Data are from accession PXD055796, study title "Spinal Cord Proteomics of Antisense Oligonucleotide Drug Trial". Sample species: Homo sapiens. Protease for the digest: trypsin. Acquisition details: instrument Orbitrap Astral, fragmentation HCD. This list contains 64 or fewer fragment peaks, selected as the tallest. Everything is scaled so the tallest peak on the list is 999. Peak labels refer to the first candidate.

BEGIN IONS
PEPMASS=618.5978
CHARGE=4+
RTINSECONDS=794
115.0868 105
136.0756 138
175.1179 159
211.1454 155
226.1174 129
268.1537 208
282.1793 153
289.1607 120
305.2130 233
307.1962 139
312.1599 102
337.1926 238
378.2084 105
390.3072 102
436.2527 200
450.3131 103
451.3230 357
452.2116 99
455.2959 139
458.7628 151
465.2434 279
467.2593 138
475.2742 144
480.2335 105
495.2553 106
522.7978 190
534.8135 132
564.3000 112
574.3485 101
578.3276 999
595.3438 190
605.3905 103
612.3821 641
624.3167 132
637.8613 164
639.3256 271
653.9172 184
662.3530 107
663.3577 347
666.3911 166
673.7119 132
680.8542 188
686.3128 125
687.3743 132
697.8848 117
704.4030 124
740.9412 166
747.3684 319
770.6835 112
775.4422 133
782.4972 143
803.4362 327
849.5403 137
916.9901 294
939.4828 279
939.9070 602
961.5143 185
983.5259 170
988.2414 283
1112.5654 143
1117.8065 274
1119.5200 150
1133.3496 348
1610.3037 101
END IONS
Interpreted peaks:
immonium Y 136.08
y1 175.12
int. API 282.18
y2 289.16
cleaved tag 305.21
b1 465.24
int. PQIQ 467.26
b2 578.33
y5 612.38
y6-17 666.39
a4 775.44
b4 803.44
First choice: [TMTpro]-C[Carbamidomethyl]LPQIQLYGPTNVAPIINR [fairly confident, 90%]
PTMs: a TMTpro tag on the N-terminus and carbamidomethylation on C1 | Bond coverage: 6 of 18 | Residues whose order the peaks leave open: P3-Q4, I5-A14, P15-I17